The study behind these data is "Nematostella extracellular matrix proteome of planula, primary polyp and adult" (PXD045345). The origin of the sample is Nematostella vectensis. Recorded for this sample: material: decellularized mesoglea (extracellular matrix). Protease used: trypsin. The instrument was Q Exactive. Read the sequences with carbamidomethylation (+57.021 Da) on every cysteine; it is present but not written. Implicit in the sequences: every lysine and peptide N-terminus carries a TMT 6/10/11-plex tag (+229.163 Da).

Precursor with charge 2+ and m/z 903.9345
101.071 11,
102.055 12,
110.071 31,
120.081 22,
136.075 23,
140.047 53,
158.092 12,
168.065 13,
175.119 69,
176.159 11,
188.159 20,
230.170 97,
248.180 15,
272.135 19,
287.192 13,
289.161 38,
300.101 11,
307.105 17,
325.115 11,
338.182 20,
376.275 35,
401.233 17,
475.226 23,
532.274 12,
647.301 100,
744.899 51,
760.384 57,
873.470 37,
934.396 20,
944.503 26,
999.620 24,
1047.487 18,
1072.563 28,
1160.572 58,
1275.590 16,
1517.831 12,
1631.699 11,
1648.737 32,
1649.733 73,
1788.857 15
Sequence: GNMDLIAQMEGENR (prob. 0.99)
Modified residues: only the fixed ones | Chemical formula: C70[13C]4H124N21[15N]O26S2 | Precursor error: -3.2 ppm | Share of listed intensity explained: 58% | Bonds covered: 11 of 13 | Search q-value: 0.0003 | From protein: Uncharacterized protein (NEMVEDRAFT_v1g225005, A7TBY6) | Position in protein: 158-171 | Organism: Nematostella vectensis | Precursor neutral mass: 1805.854 Da
Peak assignments:
101.071 11 (imm. Q),
102.055 12 (imm. E),
110.071 31 (none),
120.081 22 (none),
136.075 23 (none),
140.047 53 (none),
158.092 12 (y1-NH3),
168.065 13 (none),
175.119 69 (y1),
176.159 11 (none),
188.159 20 (none),
230.170 97 (tag ion),
248.180 15 (none),
272.135 19 (y2-NH3),
287.192 13 (b1),
289.161 38 (y2),
300.101 11 (none),
307.105 17 (none),
325.115 11 (none),
338.182 20 (none),
376.275 35 (none),
401.233 17 (b2),
475.226 23 (y4),
532.274 12 (b3),
647.301 100 (b4),
744.899 51 (none),
760.384 57 (b5),
873.470 37 (b6),
934.396 20 (y8),
944.503 26 (b7),
999.620 24 (none),
1047.487 18 (y9),
1072.563 28 (b8),
1160.572 58 (y10),
1275.590 16 (y11),
1517.831 12 (none),
1631.699 11 (none),
1648.737 32 (none),
1649.733 73 (none),
1788.857 15 (none)